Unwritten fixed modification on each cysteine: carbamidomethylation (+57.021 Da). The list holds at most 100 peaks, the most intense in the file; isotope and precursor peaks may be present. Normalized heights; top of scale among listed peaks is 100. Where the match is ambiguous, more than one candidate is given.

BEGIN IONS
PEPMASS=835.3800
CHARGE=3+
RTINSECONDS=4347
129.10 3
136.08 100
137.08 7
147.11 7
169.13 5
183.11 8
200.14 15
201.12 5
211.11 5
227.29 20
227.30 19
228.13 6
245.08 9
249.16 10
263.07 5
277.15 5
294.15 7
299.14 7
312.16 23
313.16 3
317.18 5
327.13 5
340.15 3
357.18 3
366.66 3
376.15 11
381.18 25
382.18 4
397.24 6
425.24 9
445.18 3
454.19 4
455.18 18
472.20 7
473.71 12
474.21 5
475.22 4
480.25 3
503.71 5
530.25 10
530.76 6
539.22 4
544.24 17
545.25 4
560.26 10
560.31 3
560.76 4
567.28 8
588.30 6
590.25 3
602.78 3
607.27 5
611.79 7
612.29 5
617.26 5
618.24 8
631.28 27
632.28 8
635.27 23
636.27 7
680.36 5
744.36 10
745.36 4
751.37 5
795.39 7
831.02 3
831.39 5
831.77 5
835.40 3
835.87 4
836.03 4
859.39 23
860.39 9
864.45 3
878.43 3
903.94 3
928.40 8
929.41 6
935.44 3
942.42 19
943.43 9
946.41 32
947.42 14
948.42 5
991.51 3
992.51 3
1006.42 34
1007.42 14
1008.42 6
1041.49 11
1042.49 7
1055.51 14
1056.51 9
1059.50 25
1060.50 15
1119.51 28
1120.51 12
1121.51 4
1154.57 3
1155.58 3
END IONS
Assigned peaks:
Imm-Y	136.08
y(8)	1006.42
b(8)	946.41
y(9)	1119.51
y(5)	631.28
b(9)	1059.50
y(3)	381.18
y(7)	859.39
internal-PVD	312.16
b(5)	635.27
y(8)-CH4SO	942.42
b(4)-NH3	455.18
y(4)	544.24
a(2)	200.14
b(9) iso1	1060.50
y(9)-CH4SO	1055.51
y(8) iso1	1007.42
b(8) iso1	947.42
y(9) iso1	1120.51
internal-LM[+15.9949]D	376.15
b(9)-H2O	1041.49
y(6)	744.36
y(9)++	560.26
internal-IY-CO	249.16
y(8)-CH4SO iso1	943.43
internal-PVDI	425.24
y(9)-CH4SO iso1	1056.51
internal-ED	245.08
y(7) iso1	860.39
internal-LS-H2O	183.11
y(5)-CH4SO	567.28
b(8)-H2O	928.40
b(5)-NH3	618.24
y(5) iso1	632.28
y(7)-CH4SO	795.39
b(9)-H2O iso1	1042.49
internal-YY-CO	299.14
y(2)	294.15
y(1)	147.11
b(4)	472.20
b(5) iso1	636.27
Imm-Y iso1	137.08
internal-PVDIY	588.30
b(8)-H2O iso1	929.41
b(2)	228.13
y(8) iso2	1008.42
b(5)-H2O	617.26
internal-YY	327.13
b(8) iso2	948.42
y(8)++	503.71
internal-IY	277.15
b(2)-NH3	211.11
internal-PVDIYY	751.37
y(3)-CH4SO	317.18
b(7)	831.39
internal-M[+15.9949]D	263.07
a(5)	607.27
y(6)-CH4SO	680.36
internal-LS	201.12
internal-YLM[+15.9949]D	539.22
b(4)-H2O	454.19
internal-DYPV	475.22
y(6) iso1	745.36
y(4) iso1	545.25
y(9) iso2	1121.51
y(3) iso1	382.18
y(9)++ iso1	560.76
y(1)-H2O	129.10
y(4)-CH4SO	480.25
b(3)	357.18
internal-PVD iso1	313.16
b(3)-NH3	340.15
y(15)++	935.44
Peptide: QVEDYPVDIYYLM[+15.9949]DLSYSM[+15.9949]K 99%
Formula: C113H166N22O38S2 | Calculated monoisotopic mass: 2503.1175 Da | Mass error: +0.3 ppm | Bonds covered: 16 of 19 | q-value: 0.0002 | Protein match: Integrin beta-3 (ITGB3, P05106) | Observed mass: 2503.118 Da | Order not fixed by the main ion series: Q1-V2, P6-V7

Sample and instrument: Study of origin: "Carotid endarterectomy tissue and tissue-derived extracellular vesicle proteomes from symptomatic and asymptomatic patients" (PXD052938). Derived from Homo sapiens. The digestion used trypsin. Measured on Orbitrap Exploris 480 (HCD).